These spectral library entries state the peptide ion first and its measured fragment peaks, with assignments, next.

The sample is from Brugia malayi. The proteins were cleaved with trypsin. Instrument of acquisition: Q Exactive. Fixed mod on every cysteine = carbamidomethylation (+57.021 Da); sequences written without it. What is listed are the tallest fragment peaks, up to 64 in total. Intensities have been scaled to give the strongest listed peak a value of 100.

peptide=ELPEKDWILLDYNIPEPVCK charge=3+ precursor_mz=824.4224
102.06 11 a1
115.09 10
120.08 8
126.06 26
127.09 18
129.10 37 y1-H2O
130.07 9
133.04 14 immonium C(cam)
136.08 52 immonium Y
138.05 15
143.08 9
144.07 14
147.11 10 y1
155.08 11
159.09 9 immonium W
169.13 31 internal PV-CO
171.08 19
186.08 13
197.13 30 internal PV
199.11 26 internal PE-CO
199.18 7
204.09 14
215.14 47 a2
227.10 43 internal PE
230.10 7
243.13 11 b2
244.13 7 internal KD
251.10 15
258.09 12
278.11 13 internal YN
289.13 12 y2-H2O
290.12 6 y2-NH3
302.11 9 internal DW
307.14 59 y2
324.16 9 internal PEP
342.20 7 internal LLD
355.20 11 internal PEK
357.16 13 internal PVC
365.18 10 y6++
387.13 8
393.14 8 internal DYN
423.22 8 internal PEPV
442.24 7
470.22 11 internal PEKD
503.26 65 y4
506.23 7 internal LDYN
555.79 13
694.34 12 b6-H2O
729.36 100 y6
738.38 7
769.39 19 internal PEKDWI
801.42 8
801.92 10
842.45 10 y7
871.95 6 b14++
877.78 9
878.12 17
882.47 13
956.49 10 y8
993.50 7 b8-H2O
1006.83 8
1011.51 10 b8
1124.60 7 b9
1234.57 9 y10
Certainty: almost certain

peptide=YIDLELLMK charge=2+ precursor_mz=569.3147
101.07 2
102.06 3 immonium E
110.07 34
112.09 3
116.07 2
119.05 5
120.08 2
129.10 7 y1-H2O
130.09 5 y1-NH3
136.08 100 immonium Y
147.11 8 y1
157.13 18
158.09 2
173.13 12
175.12 9
185.13 10
201.12 23 internal ID-CO
215.14 4 internal LE-CO
217.14 2
221.10 3
229.12 16 internal ID
243.13 7 internal LE
249.10 3
249.16 61 a2
254.15 3
277.15 11 b2
278.15 8 y2
342.20 2 internal IDL
356.22 3 internal LEL
358.16 15 internal DLE
391.19 3
391.24 5 y3
392.18 4 b3
454.70 3
471.24 11 internal IDLE
504.32 5 y4
528.25 5
584.33 5
593.26 3
603.32 2
630.62 11
630.95 10
633.36 5 y5
657.29 3
668.31 4
668.64 2
691.65 5
691.98 4
697.32 26
697.66 36
697.99 10
714.99 2
715.33 5
721.00 9
721.34 10
721.67 4
725.35 4
746.45 7 y6
771.33 7
861.47 64 y7
908.39 3
925.47 4
945.92 3
974.56 9 y8
Certainty: almost certain

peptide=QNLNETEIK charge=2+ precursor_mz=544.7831
101.07 14 a1
102.06 10 immonium E
129.07 3
129.10 18 y1-H2O
130.09 26 y1-NH3
139.05 4
147.11 39 y1
175.12 3
180.08 4
181.06 17
182.13 4
183.11 10
195.08 3
197.10 8
198.09 12
200.14 5 internal NL-CO
203.10 3 internal ET-CO
209.06 6
211.11 4
213.09 5 internal ET-H2O
225.10 17 b2-H2O
226.08 20 b2-NH3
228.13 9 internal NL
231.10 7 internal ET
243.11 14 b2
244.09 9 internal NE
260.20 29 y2
294.14 10
311.17 9
327.13 6
338.18 5 b3-H2O
339.17 10 b3-NH3
342.13 3
356.19 4 b3
371.23 9 y3-H2O
389.24 6 y3
391.16 9
408.19 4
423.73 3 y7++
436.18 3
452.23 4 b4-H2O
490.29 18 y4
527.26 9
527.76 5
535.27 5
535.78 100 precursor-H2O++
536.77 3
581.27 5 b5-H2O
582.25 7 b5-NH3
601.32 5 y5-H2O
613.33 4
615.35 4
619.33 14 y5
664.30 4
716.35 7 y6-NH3
733.37 31 y6
744.34 5
794.34 3
811.36 11 b7-H2O
812.35 3 b7-NH3
846.46 19 y7
924.44 3 b8-H2O
960.50 5 y8
971.47 5
Certainty: almost certain

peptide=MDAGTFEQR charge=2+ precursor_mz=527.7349
101.07 11 immonium Q
104.05 100 immonium M
111.07 9
119.03 11
120.08 40 immonium F
127.09 11
129.10 12
130.99 10
134.93 9
158.09 18 y1-NH3
159.08 11 internal GT
170.13 10
171.08 10
174.06 28
175.12 53 y1
184.95 11
197.26 11
201.07 27
203.02 10
218.81 11
219.08 31 a2
241.21 10
244.09 10 internal DAG
247.07 67 b2
270.15 12
286.15 21 y2-NH3
303.18 21 y2
318.11 10 b3
373.22 11
384.75 10
432.22 25 y3
437.08 12
498.19 12
579.29 27 y4
680.33 20 y5
715.86 12
737.35 50 y6
738.18 10
808.39 72 y7
923.42 66 y8
Certainty: almost certain

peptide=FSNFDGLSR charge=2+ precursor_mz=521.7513
101.07 4
102.05 3
103.05 4
110.07 9
112.09 2 immonium R-NH3
120.08 100 immonium F
129.07 3
129.10 9
130.09 5
136.08 11
143.12 2
146.06 2
147.11 6
149.04 4
158.09 2 y1-NH3
162.09 7
167.05 7
169.05 2
171.15 9
174.05 2
175.12 10 y1
183.11 3 internal LS-H2O
199.14 4
200.14 6
201.12 3 internal LS
202.08 4 internal SN
204.13 2
207.11 17 a2
212.10 2
217.10 3 b2-H2O
223.06 2
225.04 2
228.13 2
234.12 4 internal NF-CO
235.11 11 b2
240.10 2
245.12 5 y2-NH3
249.12 3
262.12 3 internal NF
262.15 4 y2
277.12 5
281.05 2
283.05 3
294.18 2
299.06 14
301.06 15
331.14 2 b3-H2O
344.97 3
346.97 5
349.15 3 b3
361.02 3
385.13 2
417.03 3
432.25 24 y4
513.24 3 precursor-NH3++
547.28 17 y5
619.30 2
694.35 12 y6
704.33 3
791.36 4 y7-NH3
808.39 19 y7
845.47 3
878.40 5 y8-NH3
895.42 17 y8
Certainty: almost certain